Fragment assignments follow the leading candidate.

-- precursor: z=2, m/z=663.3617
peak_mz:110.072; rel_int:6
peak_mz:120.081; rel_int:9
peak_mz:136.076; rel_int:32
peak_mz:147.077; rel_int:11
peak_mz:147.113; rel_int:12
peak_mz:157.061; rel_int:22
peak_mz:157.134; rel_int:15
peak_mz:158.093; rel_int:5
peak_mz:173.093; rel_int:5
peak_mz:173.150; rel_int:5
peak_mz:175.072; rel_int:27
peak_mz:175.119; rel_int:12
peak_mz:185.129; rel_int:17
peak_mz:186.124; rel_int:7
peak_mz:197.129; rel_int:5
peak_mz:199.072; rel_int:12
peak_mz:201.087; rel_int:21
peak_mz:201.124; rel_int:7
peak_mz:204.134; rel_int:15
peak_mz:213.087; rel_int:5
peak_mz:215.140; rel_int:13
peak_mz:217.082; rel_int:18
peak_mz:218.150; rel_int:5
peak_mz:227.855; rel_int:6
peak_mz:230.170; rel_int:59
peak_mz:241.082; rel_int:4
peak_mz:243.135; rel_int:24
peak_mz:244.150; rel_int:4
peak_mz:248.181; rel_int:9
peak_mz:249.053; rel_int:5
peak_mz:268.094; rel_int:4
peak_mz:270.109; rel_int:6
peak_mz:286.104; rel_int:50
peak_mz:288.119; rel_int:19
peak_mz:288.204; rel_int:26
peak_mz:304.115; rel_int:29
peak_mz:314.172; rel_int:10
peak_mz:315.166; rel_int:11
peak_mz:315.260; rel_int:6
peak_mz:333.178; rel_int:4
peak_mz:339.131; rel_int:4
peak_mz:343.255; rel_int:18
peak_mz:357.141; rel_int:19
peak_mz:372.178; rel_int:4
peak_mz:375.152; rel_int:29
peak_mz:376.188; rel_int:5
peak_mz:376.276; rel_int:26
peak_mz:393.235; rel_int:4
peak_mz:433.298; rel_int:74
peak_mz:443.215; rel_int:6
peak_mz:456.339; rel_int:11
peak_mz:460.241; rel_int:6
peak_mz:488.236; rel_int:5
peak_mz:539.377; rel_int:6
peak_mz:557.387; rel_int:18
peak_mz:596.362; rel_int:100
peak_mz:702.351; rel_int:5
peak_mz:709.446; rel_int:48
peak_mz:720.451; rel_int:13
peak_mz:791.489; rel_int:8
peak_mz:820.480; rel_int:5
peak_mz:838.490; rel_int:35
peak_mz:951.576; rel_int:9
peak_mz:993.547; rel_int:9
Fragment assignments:
* 376.276 = y1
* 433.298 = y2
* 596.362 = y3
* 709.446 = y4
* 838.490 = y5
* 951.576 = y6
* 175.072 = b2
* 304.115 = b3
* 375.152 = b4
* 488.236 = b5
* 820.480 = y5-18
* 157.061 = b2-18
* 286.104 = b3-18
* 357.141 = b4-18
* 147.077 = a2
* 460.241 = a5
* 157.134 = int AL-28
* 173.093 = int EA-28
* 185.129 = int AL
* 199.072 = int SE-18
* 201.087 = int EA
* 215.140 = int LE-28
* 217.082 = int SE
* 243.135 = int LE
* 270.109 = int SEA-18
* 288.119 = int SEA
* 314.172 = int EAL
* 443.215 = int EALE
* 136.076 = immonium Y
* 230.170 = whole tag
Candidate peptides:
  SSEALEIYGK[+229.1629] 99%
PTMs: a TMT 6/10/11-plex tag on K10
Monoisotopic mass: 1324.7077 Da
Bonds covered: 8 of 9
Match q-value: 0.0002
Source protein: Leucine-rich PPR motif-containing protein, mitochondrial (bsf, Q9VJ86)
Order not fixed by the main ion series: none

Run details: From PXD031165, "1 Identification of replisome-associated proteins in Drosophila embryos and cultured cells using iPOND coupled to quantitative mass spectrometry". Sample from Drosophila melanogaster. The sample was digested using trypsin. The experiment used HCD for fragmentation.